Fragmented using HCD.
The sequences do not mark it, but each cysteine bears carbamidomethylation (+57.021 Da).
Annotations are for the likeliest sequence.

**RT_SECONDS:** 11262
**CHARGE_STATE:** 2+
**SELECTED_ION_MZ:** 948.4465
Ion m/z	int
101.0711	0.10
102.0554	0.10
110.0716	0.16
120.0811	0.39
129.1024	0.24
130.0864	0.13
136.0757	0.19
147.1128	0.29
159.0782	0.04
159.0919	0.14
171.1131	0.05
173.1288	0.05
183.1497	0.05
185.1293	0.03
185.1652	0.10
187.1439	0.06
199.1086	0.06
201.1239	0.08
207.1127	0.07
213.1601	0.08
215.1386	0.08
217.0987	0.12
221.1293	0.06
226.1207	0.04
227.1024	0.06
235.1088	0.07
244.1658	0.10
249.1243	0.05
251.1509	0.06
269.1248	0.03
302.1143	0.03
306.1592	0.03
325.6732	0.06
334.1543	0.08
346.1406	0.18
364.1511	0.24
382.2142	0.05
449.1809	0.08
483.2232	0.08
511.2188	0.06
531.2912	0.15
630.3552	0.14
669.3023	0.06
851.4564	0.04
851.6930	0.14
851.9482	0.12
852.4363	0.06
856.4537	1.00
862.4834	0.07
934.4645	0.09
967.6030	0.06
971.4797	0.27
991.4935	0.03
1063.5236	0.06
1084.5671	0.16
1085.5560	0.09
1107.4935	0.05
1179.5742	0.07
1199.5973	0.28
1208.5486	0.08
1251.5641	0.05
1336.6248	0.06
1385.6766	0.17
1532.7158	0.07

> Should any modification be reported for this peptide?
No modifications to list.

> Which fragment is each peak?
102.0554 E immonium | 120.0811 F immonium | 159.0782 y2-H2O | 159.0919 W immonium | 171.1131 PT-CO internal | 199.1086 PT internal | 207.1127 a2 | 217.0987 b2-H2O | 227.1024 PE internal | 235.1088 b2 | 302.1143 WD internal | 306.1592 FW-CO internal | 334.1543 FW internal | 346.1406 b3-H2O | 364.1511 b3 | 449.1809 FWD internal | 483.2232 a4 | 511.2188 b4 | 531.2912 y5 | 630.3552 y6 | 856.4537 y8 | 971.4797 y9 | 1084.5671 y10 | 1199.5973 y11 | 1385.6766 y12 | 1532.7158 y13

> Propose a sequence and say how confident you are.
FSEFWDLDPEVRPTSA
Probability: 99%

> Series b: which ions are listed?
b2, b3 and b4.

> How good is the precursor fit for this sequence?
The error is +2.5 ppm relative to the theoretical m/z of 948.4441.

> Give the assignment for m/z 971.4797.
m/z 971.4797, ion y9, the last 9 residues (DPEVRPTSA), charge 1+.

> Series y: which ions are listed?
y5, y6, y8, y9, y10, y11, y12 and y13.